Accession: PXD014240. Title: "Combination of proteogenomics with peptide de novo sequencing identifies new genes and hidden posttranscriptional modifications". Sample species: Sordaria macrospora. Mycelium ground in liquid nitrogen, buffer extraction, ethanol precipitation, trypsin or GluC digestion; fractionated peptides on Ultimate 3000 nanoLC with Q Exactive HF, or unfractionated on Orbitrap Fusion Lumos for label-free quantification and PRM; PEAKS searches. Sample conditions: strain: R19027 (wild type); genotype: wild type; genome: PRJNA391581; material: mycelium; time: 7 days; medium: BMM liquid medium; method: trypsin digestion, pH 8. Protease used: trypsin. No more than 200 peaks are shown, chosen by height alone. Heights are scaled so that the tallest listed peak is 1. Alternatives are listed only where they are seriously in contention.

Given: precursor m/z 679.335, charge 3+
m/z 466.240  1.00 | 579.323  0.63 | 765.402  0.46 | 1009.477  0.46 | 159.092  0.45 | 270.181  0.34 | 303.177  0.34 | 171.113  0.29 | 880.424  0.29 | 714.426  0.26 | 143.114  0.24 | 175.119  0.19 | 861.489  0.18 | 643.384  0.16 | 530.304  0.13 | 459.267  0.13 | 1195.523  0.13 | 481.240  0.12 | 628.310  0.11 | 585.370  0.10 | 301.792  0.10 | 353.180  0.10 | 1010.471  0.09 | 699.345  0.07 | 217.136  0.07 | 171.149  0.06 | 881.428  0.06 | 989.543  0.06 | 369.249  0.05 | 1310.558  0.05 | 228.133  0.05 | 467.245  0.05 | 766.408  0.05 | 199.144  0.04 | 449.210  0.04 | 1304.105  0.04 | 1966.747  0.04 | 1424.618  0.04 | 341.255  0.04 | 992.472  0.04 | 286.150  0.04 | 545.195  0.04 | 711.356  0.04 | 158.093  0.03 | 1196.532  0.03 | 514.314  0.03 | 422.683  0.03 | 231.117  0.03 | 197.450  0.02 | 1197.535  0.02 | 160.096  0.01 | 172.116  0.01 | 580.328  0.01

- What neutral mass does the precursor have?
  (m/z − 1.00728) × 3 = 2034.983 Da.

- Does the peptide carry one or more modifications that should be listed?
  No, there is none to report.

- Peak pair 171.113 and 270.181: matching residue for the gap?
  The observed gap, 99.068, agrees with the residue mass of valine (V), 99.068.

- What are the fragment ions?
  158.093 is y1-NH3, 159.092 is imm W, 160.096 is imm W isotope, 171.113 is b2, 171.149 is int. VV-CO, 172.116 is b2 isotope, 175.119 is y1, 199.144 is int. VV, 228.133 is int. LN, 231.117 is int. VM, 270.181 is b3, 286.150 is y3-NH3, 303.177 is y3, 341.255 is a4, 369.249 is b4, 449.210 is y4-NH3, 466.240 is y4, 467.245 is y4 isotope, 579.323 is y5, 580.328 is y5 isotope, 765.402 is y6, 766.408 is y6 isotope, 880.424 is y7, 881.428 is y7 isotope, 1009.477 is y8

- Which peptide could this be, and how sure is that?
  GIVVMLNNGEEDWLYGAR
Reliability: very high, 99%

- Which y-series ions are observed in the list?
  y1, y3, y4, y5, y6, y7 and y8.

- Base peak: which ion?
  m/z 466.240 is assigned as y4, that is, the last 4 residues (YGAR), charge 1+.

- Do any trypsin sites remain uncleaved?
  None.